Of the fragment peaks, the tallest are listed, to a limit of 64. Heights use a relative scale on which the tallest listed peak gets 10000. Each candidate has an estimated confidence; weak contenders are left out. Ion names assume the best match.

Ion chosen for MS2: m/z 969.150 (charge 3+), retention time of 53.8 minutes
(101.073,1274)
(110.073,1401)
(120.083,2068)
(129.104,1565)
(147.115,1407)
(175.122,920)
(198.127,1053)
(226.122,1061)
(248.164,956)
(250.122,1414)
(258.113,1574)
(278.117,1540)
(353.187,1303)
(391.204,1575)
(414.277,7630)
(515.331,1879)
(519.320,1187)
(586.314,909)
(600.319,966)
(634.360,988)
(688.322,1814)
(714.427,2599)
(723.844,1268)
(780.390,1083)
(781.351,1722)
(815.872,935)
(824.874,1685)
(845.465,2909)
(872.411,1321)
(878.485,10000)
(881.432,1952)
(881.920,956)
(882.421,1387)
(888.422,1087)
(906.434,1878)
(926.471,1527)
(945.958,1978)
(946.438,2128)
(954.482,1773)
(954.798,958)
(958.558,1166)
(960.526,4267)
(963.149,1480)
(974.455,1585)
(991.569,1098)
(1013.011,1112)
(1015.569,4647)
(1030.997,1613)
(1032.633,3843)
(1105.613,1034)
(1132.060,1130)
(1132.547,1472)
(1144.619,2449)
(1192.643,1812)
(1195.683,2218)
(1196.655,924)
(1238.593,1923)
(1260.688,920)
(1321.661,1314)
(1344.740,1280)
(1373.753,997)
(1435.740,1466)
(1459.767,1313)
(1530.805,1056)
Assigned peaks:
y1 +K: 147.115
y4 +PGL: 414.277
y5 +T: 515.331
y7 +AQ: 714.427
y8 +M: 845.465
y9 +L: 958.558
y10 +G: 1015.569
y11 +E: 1144.619
y13 +SL: 1344.740
y14 +D: 1459.767
y15 +A: 1530.805
y19 2+: 1013.011
y21 2+ +HT: 1132.060
b2 +[Carbamidomethyl]-AP: 226.122
b8: 780.390
b9 +T: 881.432
b12 +PEM: 1238.593
b13 2+ +H: 688.322
b14 2+ +A: 723.844
b15 2+ +D: 781.351
b16 2+ +S: 824.874
b19 2+ +LEG: 974.455
b20 2+ +L: 1030.997
y1-H2O: 129.104
b16-H2O 2+: 815.872
b17-H2O 2+: 872.411
a1: 101.073
a2: 198.127
precursor-H2O 3+: 963.149
Imm-H: 110.073
Imm-F: 120.083
Best match: [Carbamidomethyl]-APFGGGVHTPEMHADSLEGLMAQTPGLK (0.60); or anything else (0.40)
Precursor neutral mass: 2904.428 Da

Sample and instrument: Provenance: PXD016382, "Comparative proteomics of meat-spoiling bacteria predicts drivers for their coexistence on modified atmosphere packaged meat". Protease used: trypsin. Acquired on Q Exactive HF-X with HCD.